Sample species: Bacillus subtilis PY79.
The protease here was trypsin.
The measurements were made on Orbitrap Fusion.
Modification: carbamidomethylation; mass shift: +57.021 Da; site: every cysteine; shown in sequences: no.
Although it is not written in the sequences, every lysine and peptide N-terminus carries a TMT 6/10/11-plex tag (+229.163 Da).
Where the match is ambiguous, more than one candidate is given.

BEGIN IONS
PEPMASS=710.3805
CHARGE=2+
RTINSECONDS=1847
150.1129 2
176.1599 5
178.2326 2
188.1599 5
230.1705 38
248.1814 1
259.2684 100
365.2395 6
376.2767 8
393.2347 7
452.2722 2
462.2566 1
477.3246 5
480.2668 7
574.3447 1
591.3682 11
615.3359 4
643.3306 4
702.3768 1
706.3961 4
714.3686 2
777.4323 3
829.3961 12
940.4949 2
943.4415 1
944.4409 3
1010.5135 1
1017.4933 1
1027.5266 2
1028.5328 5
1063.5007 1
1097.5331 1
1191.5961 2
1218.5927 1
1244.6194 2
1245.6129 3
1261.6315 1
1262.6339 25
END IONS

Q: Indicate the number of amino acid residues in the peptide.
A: It has 8 residues.

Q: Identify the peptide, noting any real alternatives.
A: YSYADNTK
Confidence: 99%

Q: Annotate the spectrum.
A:
* 230.17 = whole tag
* 829.40 = b5
* 591.37 = y3
* 376.28 = y1
* 480.27 = b2
* 393.23 = b1
* 365.24 = a1
* 477.32 = y2
* 706.40 = y4
* 615.34 = a3
* 643.33 = b3
* 777.43 = y5
* 452.27 = a2
* 714.37 = b4
* 1027.53 = y7
* 940.49 = y6
* 574.34 = y3-NH3
* 462.26 = b2-H2O
* 943.44 = b6

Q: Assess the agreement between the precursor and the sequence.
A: The theoretical value, m/z 710.3796, yields a relative error of +1.2 ppm.